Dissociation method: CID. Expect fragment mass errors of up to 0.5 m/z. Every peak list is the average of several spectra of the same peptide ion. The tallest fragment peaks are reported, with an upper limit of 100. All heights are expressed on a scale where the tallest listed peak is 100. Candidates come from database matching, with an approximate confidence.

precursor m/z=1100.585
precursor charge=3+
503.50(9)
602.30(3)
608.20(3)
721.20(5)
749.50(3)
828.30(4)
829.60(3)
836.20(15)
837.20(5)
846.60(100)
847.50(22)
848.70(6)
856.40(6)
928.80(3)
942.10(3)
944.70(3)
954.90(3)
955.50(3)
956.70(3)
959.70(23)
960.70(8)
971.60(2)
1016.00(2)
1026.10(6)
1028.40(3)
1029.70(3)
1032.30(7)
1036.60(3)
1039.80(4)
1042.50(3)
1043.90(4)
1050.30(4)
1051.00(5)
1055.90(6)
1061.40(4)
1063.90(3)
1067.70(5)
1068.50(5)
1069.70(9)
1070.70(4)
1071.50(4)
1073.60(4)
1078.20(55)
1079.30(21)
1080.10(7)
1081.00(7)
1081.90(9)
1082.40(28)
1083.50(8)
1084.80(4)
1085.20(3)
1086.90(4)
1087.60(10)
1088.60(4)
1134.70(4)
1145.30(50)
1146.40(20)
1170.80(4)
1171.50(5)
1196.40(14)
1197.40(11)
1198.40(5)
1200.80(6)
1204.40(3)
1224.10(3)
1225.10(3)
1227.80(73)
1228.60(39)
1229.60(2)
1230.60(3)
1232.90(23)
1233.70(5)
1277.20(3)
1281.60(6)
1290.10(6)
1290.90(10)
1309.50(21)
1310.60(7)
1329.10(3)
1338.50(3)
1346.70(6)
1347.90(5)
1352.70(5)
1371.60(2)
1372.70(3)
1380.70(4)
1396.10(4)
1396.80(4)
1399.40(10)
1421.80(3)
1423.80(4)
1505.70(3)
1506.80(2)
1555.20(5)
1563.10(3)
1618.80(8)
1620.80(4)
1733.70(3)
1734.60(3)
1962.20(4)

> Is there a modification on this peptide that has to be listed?
Yes, the peptide bears carbamidomethylation on C12.

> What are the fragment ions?
| m/z | ion |
|---|---|
| 846.60 | y7 |
| 1227.80 | b22^2 |
| 1078.20 | y19^2 |
| 1145.30 | b10 |
| 959.70 | y8 |
| 1232.90 | y22^2 |
| 847.50 | y7 iso1 |
| 1146.40 | b10 iso1 |
| 836.20 | b7 |
| 1087.60 | y9 |
| 1399.40 | b25^2 |
| 503.50 | y4 |
| 1069.70 | y9-18 or y19-17^2 |
| 960.70 | y8 iso1 |
| 1200.80 | y10 |
| 837.20 | b7 iso1 |
| 1088.60 | y9 iso1 |
| 1134.70 | y20^2 |
| 1029.70 | y18^2 |
| 608.20 | b5 |
| 602.30 | y5 |
| 749.50 | y6 |

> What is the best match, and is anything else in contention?
YDVMVLDPVIPC(cam)GELVAEVLQIPFVNTLR
How sure: high
Also possible: none found

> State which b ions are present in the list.
b5, b7, b10, b22 and b25.

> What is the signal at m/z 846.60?
Peak m/z 846.60 -> y7: the last 7 residues (PFVNTLR), charge 1+.

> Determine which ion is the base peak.
At m/z 846.60: y7, corresponding to the last 7 residues (PFVNTLR), charge 1+.

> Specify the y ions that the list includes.
y4, y5, y6, y7, y8, y9, y10, y18, y19, y20 and y22.